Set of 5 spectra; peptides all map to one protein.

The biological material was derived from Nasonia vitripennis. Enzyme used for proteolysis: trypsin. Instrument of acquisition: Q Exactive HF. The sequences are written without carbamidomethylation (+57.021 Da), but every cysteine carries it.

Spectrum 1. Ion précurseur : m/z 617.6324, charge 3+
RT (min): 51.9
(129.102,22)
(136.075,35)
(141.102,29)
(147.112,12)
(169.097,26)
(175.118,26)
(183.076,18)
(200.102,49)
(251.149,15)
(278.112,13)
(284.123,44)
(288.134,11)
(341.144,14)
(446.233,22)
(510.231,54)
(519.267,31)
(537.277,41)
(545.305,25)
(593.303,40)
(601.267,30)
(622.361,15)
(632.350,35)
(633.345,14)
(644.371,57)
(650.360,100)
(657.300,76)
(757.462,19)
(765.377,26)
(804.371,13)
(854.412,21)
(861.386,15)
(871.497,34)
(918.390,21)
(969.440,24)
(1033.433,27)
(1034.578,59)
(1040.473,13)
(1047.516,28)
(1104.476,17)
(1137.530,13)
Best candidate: IHGQTIPADGGFFSM(ox)TR
Estimated confidence: almost certain
Ion assignments: 141.102 -> int PA-CO, 169.097 -> int PA, 175.118 -> y1, 251.149 -> b2, 284.123 -> int PAD, 341.144 -> int PADG, 446.233 -> y4-CH4SO, 510.231 -> y4, 519.267 -> b5-H2O, 537.277 -> b5, 593.303 -> y5-CH4SO, 601.267 -> y11(2+), 622.361 -> a6, 632.350 -> b6-H2O, 650.360 -> b6, 657.300 -> y5, 804.371 -> y6, 854.412 -> y8-CH4SO, 861.386 -> y7, 969.440 -> y9-CH4SO, 1033.433 -> y9, 1040.473 -> y10-CH4SO, 1047.516 -> b11, 1104.476 -> y10, 1137.530 -> y11-CH4SO

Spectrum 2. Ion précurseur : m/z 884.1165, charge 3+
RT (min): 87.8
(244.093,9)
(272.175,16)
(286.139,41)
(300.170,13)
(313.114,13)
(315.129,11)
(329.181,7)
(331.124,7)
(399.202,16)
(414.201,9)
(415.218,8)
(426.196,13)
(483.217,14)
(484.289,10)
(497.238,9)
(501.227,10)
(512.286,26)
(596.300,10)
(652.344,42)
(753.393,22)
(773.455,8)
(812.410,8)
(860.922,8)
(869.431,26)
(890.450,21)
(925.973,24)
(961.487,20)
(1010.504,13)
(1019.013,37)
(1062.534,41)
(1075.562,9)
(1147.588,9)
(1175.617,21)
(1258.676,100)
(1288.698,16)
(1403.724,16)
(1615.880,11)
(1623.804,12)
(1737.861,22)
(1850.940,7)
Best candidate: AVDAGSIWINGYDLLTAHTPFGGFK
Estimated confidence: almost certain
Ion assignments: 244.093 -> int DAG, 272.175 -> int IW-CO, 286.139 -> b3, 300.170 -> int IW, 329.181 -> int AGSI, 331.124 -> int DAGS, 414.201 -> b5, 483.217 -> b6-H2O, 501.227 -> b6, 596.300 -> b7-H2O, 652.344 -> y6, 753.393 -> y7, 812.410 -> y15(2+), 860.922 -> y16-NH3(2+), 869.431 -> y16(2+), 890.450 -> y8, 925.973 -> y17(2+), 961.487 -> y9, 1019.013 -> y18(2+), 1062.534 -> y10, 1075.562 -> y19(2+), 1147.588 -> y21(2+), 1175.617 -> y11, 1288.698 -> y12, 1403.724 -> y13, 1623.804 -> y15, 1737.861 -> y16, 1850.940 -> y17

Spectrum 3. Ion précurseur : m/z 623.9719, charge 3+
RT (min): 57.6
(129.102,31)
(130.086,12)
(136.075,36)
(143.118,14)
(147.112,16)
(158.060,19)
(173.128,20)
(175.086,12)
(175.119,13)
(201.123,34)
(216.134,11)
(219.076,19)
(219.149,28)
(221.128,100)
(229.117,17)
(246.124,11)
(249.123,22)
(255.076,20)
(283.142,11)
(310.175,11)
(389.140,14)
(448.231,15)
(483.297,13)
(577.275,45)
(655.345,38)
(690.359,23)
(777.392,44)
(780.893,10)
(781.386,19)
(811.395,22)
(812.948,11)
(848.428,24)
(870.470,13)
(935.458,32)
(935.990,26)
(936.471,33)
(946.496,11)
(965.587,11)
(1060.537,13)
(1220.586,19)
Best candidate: TFADSKGDISASIECLR
Estimated confidence: almost certain
Ion assignments: 173.128 -> int IS-CO, 175.119 -> y1, 201.123 -> int IS, 216.134 -> int SK, 221.128 -> a2, 229.117 -> int DI, 249.123 -> b2, 448.231 -> y3, 577.275 -> y4, 690.359 -> y5, 777.392 -> y6, 811.395 -> y15(2+), 848.428 -> y7, 935.458 -> p(2+), 1220.586 -> y11

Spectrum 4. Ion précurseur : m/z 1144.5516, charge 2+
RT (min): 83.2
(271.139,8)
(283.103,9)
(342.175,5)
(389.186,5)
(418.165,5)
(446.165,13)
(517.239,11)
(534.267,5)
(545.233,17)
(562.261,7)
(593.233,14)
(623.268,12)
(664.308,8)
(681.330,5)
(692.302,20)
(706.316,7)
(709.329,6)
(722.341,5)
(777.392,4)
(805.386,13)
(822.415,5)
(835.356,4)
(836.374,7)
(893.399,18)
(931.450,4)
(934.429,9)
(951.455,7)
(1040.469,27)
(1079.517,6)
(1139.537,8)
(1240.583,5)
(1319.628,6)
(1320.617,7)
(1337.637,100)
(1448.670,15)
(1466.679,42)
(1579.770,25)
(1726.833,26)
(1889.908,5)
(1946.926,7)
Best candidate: VGNAGYFIEPTVFGNVTDEMK
Estimated confidence: almost certain
Ion assignments: 271.139 -> b3, 342.175 -> b4, 389.186 -> y3-H2O, 534.267 -> a6, 545.233 -> b6-NH3, 562.261 -> b6, 623.268 -> y5, 681.330 -> a7, 692.302 -> b7-NH3, 709.329 -> b7, 722.341 -> y6, 805.386 -> b8-NH3, 822.415 -> b8, 836.374 -> y7, 893.399 -> y8, 934.429 -> b9-NH3, 951.455 -> b9, 1040.469 -> y9, 1139.537 -> y10, 1240.583 -> y11, 1319.628 -> y12-H2O, 1320.617 -> y12-NH3, 1337.637 -> y12, 1448.670 -> y13-H2O, 1466.679 -> y13, 1579.770 -> y14, 1726.833 -> y15, 1889.908 -> y16, 1946.926 -> y17

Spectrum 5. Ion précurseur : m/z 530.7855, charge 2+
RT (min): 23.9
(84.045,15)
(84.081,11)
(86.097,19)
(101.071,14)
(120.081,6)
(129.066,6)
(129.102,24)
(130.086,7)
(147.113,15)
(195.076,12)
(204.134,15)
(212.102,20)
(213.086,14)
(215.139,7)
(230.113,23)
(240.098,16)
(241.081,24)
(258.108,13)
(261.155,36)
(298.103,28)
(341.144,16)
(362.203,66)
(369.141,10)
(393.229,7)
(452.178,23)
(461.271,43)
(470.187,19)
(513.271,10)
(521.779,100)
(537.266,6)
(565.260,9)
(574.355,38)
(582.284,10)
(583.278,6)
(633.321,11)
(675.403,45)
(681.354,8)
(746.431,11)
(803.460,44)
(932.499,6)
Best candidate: QEGATLVTGGK
Estimated confidence: almost certain
Ion assignments: 84.045 -> imm E-H2O, 84.081 -> imm K-NH3, 86.097 -> imm L/I, 101.071 -> a1, 129.066 -> int GA, 129.102 -> y1-H2O, 130.086 -> y1-NH3, 147.113 -> y1, 204.134 -> y2, 215.139 -> int TL, 230.113 -> a2, 240.098 -> b2-H2O, 241.081 -> b2-NH3, 258.108 -> b2, 261.155 -> y3, 298.103 -> b3-NH3, 362.203 -> y4, 369.141 -> b4-NH3, 393.229 -> y9-H2O(2+), 461.271 -> y5, 470.187 -> b5-NH3, 521.779 -> p-H2O(2+), 574.355 -> y6, 582.284 -> b6-H2O, 675.403 -> y7, 681.354 -> b7-H2O, 803.460 -> y9, 932.499 -> y10

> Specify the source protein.
Aldehyde dehydrogenase domain-containing protein (A0A7M7QWC3).

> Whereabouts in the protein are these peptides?
TFADSKGDISASIECLR (104-120), IHGQTIPADGGFFSMTR (129-145), QEGATLVTGGK (352-362), VGNAGYFIEPTVFGNVTDEMK (364-384), AVDAGSIWINGYDLLTAHTPFGGFK (435-459).

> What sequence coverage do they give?
19% of the protein: 91 of 487 residues.